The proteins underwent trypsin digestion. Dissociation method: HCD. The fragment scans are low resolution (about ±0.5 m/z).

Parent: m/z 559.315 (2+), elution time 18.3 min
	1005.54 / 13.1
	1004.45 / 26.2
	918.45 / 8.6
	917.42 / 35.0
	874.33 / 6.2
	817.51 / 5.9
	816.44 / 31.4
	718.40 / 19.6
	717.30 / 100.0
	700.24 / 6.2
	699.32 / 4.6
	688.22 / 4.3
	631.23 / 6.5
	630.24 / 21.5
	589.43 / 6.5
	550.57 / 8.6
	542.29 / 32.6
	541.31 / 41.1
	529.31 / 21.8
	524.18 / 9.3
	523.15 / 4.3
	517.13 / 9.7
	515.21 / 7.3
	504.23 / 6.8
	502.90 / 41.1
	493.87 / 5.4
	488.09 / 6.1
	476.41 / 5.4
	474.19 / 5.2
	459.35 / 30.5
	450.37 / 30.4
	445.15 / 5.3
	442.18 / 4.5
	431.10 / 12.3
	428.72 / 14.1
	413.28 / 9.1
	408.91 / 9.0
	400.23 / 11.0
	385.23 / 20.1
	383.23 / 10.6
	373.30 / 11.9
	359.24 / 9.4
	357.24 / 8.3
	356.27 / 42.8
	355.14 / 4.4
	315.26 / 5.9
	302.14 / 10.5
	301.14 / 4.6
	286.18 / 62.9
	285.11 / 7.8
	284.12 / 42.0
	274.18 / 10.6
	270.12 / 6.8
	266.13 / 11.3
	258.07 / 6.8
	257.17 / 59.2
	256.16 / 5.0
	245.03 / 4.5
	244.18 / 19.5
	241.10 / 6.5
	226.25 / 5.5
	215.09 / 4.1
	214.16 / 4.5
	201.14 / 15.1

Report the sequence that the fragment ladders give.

Charge 2+ and m/z 559.315 put the neutral mass of the precursor at 1116.615 Da.

Here is the y series, read from the C-terminus and starting from water plus a proton (19.018):
y2 244.18: +225.16 = a gap that fits K/Q + P (order open)
y3 400.23: +156.05 = R
y4 529.31: +129.08 = E
y5 630.24: +100.93 = T
y6 717.30: +87.06 = S
y7 816.44: +99.14 = V
y8 917.42: +100.98 = T
y9 1004.45: +87.03 = S
Difference between MH+ and the last y ion: 113.17 = L/I

Beginning at a proton (1.007), read the b ions from the N-terminus:
b2 201.14: +200.13 = a gap that fits A + E, or L/I + S, or T + V (order open)
b3 302.14: +101.00 = T
b 488.09: +185.95 = a gap that fits W, or A + D, or E + G, or S + V (order open)
b 589.43: +101.34 = T
b 874.33: +284.90 = a gap that fits E + R, or V + W (order open)
Gap between the last b ion and the whole peptide (MH+, less water): 225.28 = a gap that fits K/Q + P (order open)

These steps get as far as LSTVSTER{225.16}, leaving the gaps open. Leu and Ile weigh the same, so both are written L.

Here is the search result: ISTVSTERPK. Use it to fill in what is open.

- PK: calculated 225.148, observed 225.16
Whole peptide: calculated 1116.614 Da, measured 1116.615.

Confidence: 99%
Fragment matches:
  201.14 b2
  226.25 y2-H2O
  244.18 y2
  274.18 a3
  284.12 b3-H2O
  302.14 b3
  359.24 y6(2+)
  373.30 a4
  383.23 b4-H2O or y3-NH3
  400.23 y3
  408.91 y7(2+)
  459.35 y8(2+)
  488.09 b5
  502.90 y9(2+)
  529.31 y4
  550.57 precursor-H2O(2+)
  589.43 b6
  630.24 y5
  631.23 y5 iso1
  699.32 y6-H2O
  717.30 y6
  816.44 y7
  817.51 y7 iso1
  874.33 b8
  917.42 y8
  918.45 y8 iso1
  1004.45 y9
  1005.54 y9 iso1